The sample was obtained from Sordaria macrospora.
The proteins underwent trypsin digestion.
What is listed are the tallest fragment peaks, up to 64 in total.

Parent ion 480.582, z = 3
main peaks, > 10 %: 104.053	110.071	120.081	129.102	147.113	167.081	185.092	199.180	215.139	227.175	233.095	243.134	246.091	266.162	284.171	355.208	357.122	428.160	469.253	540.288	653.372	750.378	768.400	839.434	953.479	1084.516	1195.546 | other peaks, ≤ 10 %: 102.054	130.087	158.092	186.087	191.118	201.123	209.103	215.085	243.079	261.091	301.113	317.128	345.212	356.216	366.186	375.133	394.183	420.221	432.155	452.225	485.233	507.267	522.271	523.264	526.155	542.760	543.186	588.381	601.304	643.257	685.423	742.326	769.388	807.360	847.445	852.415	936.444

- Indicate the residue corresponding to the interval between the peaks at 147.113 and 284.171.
  The step is 137.058; histidine (H) has residue mass 137.059 and matches it.

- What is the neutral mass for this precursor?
  First m/z − 1.00728, then × 3: 1438.724 Da.

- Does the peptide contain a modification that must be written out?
  No.

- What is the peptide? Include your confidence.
  LLEMNADLANAHK, probability 0.99

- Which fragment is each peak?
  199.180 (a2); 768.400 (y7); 953.479 (y9); 540.288 (y5); 653.372 (y6); 839.434 (y8); 357.122 (int(EMN-H2O)); 227.175 (b2); 233.095 (int(EM-CO)); 469.253 (y4); 284.171 (y2); 243.134 (int(LE)); 215.139 (int(LE-CO)); 1084.516 (y10); 266.162 (y2-H2O); 355.208 (y3); 129.102 (y1-H2O); 246.091 (int(MN)); 1195.546 (y11-H2O); 110.071 (Imm-H); 147.113 (y1); 104.053 (Imm-M); 243.079 (int(EM-H2O)); 186.087 (int(NA)); 356.216 (b3); 542.760 (y10++); 102.054 (Imm-E); 158.092 (int(NA-CO)); 375.133 (int(EMN)); 130.087 (y1-NH3); 209.103 (int(AH)); 936.444 (y9-NH3); 394.183 (int(ANAH)); 420.221 (y8++); 452.225 (y4-NH3); 301.113 (int(NAD)); 523.264 (y5-NH3); 261.091 (int(EM)); 317.128 (int(MNA)); 601.304 (b5); 432.155 (int(MNAD))